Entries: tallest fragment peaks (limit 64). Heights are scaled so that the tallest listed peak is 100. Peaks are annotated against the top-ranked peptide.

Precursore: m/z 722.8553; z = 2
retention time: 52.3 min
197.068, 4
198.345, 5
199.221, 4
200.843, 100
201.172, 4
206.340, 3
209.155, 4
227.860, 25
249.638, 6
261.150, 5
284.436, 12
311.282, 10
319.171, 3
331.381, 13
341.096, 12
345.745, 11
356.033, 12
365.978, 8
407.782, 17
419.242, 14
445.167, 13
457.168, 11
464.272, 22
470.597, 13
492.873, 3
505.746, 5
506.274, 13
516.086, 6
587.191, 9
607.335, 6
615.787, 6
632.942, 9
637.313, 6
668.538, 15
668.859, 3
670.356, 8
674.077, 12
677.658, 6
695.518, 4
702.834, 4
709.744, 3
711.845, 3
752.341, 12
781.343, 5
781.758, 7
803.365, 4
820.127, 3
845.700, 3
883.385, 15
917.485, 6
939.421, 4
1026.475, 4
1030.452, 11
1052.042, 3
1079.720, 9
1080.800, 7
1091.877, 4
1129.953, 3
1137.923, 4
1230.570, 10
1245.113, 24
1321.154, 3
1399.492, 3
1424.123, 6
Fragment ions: y3 +PFR = 419.24 | y4 +S = 506.27 | y5 +M = 637.31 | y6 +D = 752.34 | y7 +M = 883.39 | y8 +F = 1030.45 | y10 +SL = 1230.57 | y10^2+ = 615.79 | b9 = 1026.48
First choice: TLSLFMDMSPFR - probable
Molecular formula: C65H101N15O18S2
Monoisotopic mass: 1443.6890 Da
Bonds covered: 7 of 11
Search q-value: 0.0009
Stretches of unproven order: T1-L2, S3-L4, P10-R12

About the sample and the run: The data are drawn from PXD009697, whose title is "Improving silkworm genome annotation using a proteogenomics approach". In terms of species, the sample is from Bombyx mori. The protease here was trypsin. The measurements were made on LTQ Orbitrap.